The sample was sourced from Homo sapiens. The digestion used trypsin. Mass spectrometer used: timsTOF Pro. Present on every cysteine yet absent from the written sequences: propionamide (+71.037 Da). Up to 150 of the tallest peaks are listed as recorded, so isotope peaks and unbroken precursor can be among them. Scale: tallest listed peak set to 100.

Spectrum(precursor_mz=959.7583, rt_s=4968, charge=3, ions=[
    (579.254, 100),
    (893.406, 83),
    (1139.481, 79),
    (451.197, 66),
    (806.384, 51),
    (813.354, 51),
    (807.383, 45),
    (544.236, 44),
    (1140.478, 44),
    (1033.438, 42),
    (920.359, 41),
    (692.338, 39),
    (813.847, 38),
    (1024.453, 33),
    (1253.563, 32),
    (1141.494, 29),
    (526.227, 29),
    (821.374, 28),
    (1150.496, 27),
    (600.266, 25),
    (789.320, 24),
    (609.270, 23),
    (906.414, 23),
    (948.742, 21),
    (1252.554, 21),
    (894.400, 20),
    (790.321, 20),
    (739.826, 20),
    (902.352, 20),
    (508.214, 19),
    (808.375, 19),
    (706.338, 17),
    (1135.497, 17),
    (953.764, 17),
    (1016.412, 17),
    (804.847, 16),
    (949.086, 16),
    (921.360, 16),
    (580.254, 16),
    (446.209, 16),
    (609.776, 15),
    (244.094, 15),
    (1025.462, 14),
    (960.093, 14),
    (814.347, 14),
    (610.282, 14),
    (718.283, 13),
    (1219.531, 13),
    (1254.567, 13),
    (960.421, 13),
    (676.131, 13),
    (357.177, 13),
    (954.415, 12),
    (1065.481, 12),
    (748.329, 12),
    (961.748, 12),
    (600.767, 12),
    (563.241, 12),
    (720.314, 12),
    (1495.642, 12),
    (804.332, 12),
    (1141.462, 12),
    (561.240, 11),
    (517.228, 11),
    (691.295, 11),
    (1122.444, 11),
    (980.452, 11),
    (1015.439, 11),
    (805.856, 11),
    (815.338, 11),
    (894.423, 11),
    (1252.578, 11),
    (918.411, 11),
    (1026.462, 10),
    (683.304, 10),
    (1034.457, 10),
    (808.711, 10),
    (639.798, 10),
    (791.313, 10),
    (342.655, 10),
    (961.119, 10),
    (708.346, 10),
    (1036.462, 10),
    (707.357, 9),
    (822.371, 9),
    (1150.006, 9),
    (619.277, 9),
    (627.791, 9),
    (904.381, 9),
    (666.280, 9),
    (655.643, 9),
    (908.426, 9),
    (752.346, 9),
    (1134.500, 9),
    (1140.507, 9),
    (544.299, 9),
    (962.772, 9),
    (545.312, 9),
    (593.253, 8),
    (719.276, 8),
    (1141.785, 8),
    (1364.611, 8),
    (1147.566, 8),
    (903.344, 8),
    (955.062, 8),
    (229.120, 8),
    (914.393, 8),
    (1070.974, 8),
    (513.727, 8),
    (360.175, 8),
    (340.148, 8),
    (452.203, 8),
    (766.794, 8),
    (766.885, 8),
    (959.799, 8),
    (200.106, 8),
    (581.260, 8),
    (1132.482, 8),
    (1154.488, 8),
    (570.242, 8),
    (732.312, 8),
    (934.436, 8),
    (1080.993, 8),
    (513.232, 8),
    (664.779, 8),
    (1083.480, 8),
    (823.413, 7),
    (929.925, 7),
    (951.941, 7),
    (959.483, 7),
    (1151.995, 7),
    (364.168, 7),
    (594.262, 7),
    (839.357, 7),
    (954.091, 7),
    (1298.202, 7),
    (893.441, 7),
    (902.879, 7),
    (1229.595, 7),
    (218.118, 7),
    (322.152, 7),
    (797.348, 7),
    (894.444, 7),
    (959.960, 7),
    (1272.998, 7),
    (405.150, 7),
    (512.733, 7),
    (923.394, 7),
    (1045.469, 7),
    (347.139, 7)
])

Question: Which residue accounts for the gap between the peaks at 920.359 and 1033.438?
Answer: They sit 113.079 apart, and that matches leucine or isoleucine (L/I) (residue mass 113.084).

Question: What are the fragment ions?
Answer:
- 322.152: y_2+
- 451.197: y_3+
- 579.254: y_4+
- 692.338: y_5+
- 806.384: y_6+
- 893.406: y_7+
- 1024.453: y_8+
- 512.733: y_8++
- 1139.481: y_9+
- 570.242: y_9++
- 1252.554: y_10+
- 1495.642: y_12+
- 748.329: y_12++
- 544.236: b_5+
- 718.283: b_6+
- 789.320: b_7+
- 920.359: b_8+
- 1033.438: b_9+
- 1134.500: b_10+
- 561.240: y_4-H2O+
- 1122.444: y_9-NH3+
- 739.826: y_12-NH3++
- 813.354: y_13-NH3++
- 914.393: y_15-NH3++
- 1036.462: y_17-NH3++
- 526.227: b_5-H2O+
- 902.352: b_8-H2O+
- 903.344: b_8-NH3+
- 1015.439: b_9-H2O+
- 1016.412: b_9-NH3+
- 1364.611: b_12-H2O+
- 953.764: parent-H2O+++
- 229.120: int(ID)
- 244.094: int(NE)
- 347.139: int(TCA)
- 357.177: int(NEI)
- 446.209: int(MSNI)
- 452.203: y_3+ M+1
- 513.232: y_8++ M+1
- 580.254: y_4+ M+1
- 581.260: y_4+ M+2
- 790.321: b_7+ M+1
- 807.383: y_6+ M+1
- 921.360: b_8+ M+1
- 954.091: parent-H2O+++ M+1
- 1025.462: y_8+ M+1
- 1026.462: y_8+ M+2
- 1140.478: y_9+ M+1

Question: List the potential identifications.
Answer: EAQNTCAMLTTFNEIDMSNIQEM[+15.9949]R (prob. 99%)

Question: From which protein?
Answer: Dihydrolipoyllysine-residue succinyltransferase component of 2-oxoglutarate dehydrogenase complex, mitochondrial (DLST, P36957), residues 240 to 263.

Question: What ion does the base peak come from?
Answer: m/z 579.254 represents y_4+, namely the last 4 residues (QEMR), charge 1+.

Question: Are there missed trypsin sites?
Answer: There are none.